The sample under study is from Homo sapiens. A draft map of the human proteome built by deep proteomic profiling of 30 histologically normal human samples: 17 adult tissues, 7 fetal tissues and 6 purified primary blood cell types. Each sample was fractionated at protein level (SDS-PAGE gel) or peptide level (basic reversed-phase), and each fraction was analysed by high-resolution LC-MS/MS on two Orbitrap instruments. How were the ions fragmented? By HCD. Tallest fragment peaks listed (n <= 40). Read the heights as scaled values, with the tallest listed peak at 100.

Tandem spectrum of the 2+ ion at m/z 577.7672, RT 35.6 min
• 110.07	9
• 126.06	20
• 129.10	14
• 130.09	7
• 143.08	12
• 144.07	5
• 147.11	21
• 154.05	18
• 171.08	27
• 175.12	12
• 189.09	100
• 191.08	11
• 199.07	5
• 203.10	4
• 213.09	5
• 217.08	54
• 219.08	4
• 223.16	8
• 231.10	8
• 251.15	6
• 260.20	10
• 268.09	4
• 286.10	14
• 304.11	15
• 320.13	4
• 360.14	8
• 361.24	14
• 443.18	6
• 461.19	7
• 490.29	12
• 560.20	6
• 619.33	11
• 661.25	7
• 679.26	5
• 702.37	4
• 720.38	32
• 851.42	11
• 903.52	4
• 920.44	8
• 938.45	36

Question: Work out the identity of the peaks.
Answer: 189.09 a2 | 217.08 b2 | 938.45 y8 | 720.38 y6 | 147.11 y1 | 304.11 b3 | 361.24 y3 | 129.10 y1-H2O | 286.10 b3-H2O | 490.29 y4 | 191.08 int(SM-CO) | 851.42 y7 | 619.33 y5 | 260.20 y2 | 231.10 int(TE) | 920.44 y8-H2O | 360.14 int(TEE) | 130.09 y1-NH3 | 461.19 int(TEET) | 199.07 b2-H2O | 213.09 int(TE-H2O) | 203.10 int(TE-CO) | 219.08 int(SM) | 702.37 y6-H2O | 320.13 int(SMT)

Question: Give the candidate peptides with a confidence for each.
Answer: SESMTEETLK
ID confidence: very strong

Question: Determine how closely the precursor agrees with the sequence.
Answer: Compared with the calculated m/z (577.7659), the error amounts to +2.2 ppm.

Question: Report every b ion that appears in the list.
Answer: b2 and b3.